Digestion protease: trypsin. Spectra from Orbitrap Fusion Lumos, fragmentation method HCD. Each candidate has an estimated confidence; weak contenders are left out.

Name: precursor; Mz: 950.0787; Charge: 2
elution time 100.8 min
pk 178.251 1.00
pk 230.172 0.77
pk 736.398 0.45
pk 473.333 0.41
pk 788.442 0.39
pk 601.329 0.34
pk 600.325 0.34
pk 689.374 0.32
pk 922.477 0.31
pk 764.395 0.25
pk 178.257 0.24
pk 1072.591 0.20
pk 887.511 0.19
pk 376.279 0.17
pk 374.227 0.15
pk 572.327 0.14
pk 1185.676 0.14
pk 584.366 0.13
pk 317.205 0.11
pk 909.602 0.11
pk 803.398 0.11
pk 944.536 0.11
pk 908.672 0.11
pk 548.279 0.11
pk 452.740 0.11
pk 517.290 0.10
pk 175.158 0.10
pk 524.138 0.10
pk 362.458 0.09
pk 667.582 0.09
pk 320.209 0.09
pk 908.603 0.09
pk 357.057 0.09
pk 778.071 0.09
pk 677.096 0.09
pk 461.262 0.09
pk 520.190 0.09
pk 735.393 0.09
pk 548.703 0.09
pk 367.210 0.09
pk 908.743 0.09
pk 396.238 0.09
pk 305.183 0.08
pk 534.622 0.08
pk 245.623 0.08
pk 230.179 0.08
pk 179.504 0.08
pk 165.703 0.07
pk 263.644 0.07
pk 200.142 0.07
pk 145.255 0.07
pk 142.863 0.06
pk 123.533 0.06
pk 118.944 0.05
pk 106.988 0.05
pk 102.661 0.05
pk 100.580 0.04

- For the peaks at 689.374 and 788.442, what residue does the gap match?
  Taking the difference yields 99.068, in agreement with valine (V), residue mass 99.068.

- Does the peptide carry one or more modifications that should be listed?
  Yes. What should be reported: a TMT 6/10/11-plex tag on the N-terminus and a TMT 6/10/11-plex tag on K14.

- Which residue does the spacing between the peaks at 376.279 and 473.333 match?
  The spacing of 97.054 matches proline (P), whose residue mass is 97.053.

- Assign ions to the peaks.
  230.172 intact tag, 317.205 b(1)+, 376.279 y(1)+, 461.262 b(3)+, 473.333 y(2)+, 584.366 y(3)-NH3+, 689.374 b(5)+, 788.442 b(6)+, 887.511 b(7)+, 944.536 b(8)+, 1072.591 b(9)+, 1185.676 b(10)+

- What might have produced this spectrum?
  [+229.1629]-SSGVEVVGQLLQPK[+229.1629]
Assignment confidence: 0.98
Not ruled out: none

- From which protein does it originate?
  GTPase HflX (hflX, B8FWD8), residues 200 to 213.

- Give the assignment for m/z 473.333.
  m/z 473.333: y(2)+, the last 2 residues (PK), charge 1+.

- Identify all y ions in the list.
  y1 and y2.